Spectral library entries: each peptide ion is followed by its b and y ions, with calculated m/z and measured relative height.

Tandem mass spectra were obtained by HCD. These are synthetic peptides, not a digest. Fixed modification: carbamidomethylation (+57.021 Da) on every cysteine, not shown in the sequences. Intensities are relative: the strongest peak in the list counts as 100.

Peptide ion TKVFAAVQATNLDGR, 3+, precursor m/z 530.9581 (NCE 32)
175.119	11	y(1)
230.150	23	b(2)
232.140	63	y(2)
309.684	6	b(6) 2+
329.218	12	b(3)
338.175	3	y(6) 2+
347.167	32	y(3)
359.218	11	b(7) 2+
423.248	5	b(8) 2+
437.723	3	y(8) 2+
458.766	4	b(9) 2+
460.251	27	y(4)
476.287	7	b(4)
547.324	14	b(5)
574.294	68	y(5)
618.361	98	b(6)
675.342	86	y(6)
717.429	44	b(7)
746.379	100	y(7)
845.488	17	b(8)
874.438	32	y(8)
916.525	8	b(9)
973.506	4	y(9)

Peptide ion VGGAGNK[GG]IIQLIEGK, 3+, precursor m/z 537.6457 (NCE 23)
157.097	13	b(2)
204.134	9	y(2)
214.119	3	b(3)
280.176	1	y(5) 2+
285.156	4	b(4)
333.177	8	y(3)
344.205	5	y(6) 2+
349.683	5	b(7) 2+
400.747	14	y(7) 2+
406.225	17	b(8) 2+
446.261	16	y(4)
456.220	3	b(6)
457.289	2	y(8) 2+
462.767	16	b(9) 2+
526.796	12	b(10) 2+
559.345	29	y(5)
578.358	3	y(9) 2+
583.338	10	b(11) 2+
635.380	3	y(10) 2+
639.880	2	b(12) 2+
663.891	15	y(11) 2+
687.404	56	y(6)
698.358	13	b(7)
704.401	4	b(13) 2+
727.920	48	y(13) 2+
756.431	100	y(14) 2+
800.488	45	y(7)
811.442	30	b(8)
913.572	7	y(8)
924.526	6	b(9)
1052.585	1	b(10)

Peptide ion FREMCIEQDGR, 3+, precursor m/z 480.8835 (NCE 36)
175.119	11	y(1)
217.113	1	b(3) 2+
232.140	100	y(2)
304.177	7	b(2)
347.167	27	y(3)
362.649	2	b(5) 2+
433.219	29	b(3)
475.226	51	y(4)
564.260	54	b(4)
569.237	11	y(9) 2+
604.269	59	y(5)
717.353	15	y(6)
724.291	69	b(5)
837.375	8	b(6)
966.417	5	b(7)

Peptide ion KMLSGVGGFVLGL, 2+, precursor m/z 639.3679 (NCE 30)
132.102	23	y(1)
189.123	59	y(2)
260.143	1	b(2)
302.207	28	y(3)
365.699	2	b(8) 2+
373.227	5	b(3)
401.276	2	y(4)
439.234	6	b(9) 2+
460.259	3	b(4)
488.768	3	b(10) 2+
517.280	5	b(5)
616.349	15	b(6)
662.387	1	y(7)
673.370	4	b(7)
730.392	12	b(8)
877.460	56	b(9)
976.528	100	b(10)
1089.613	28	b(11)
1146.634	11	b(12)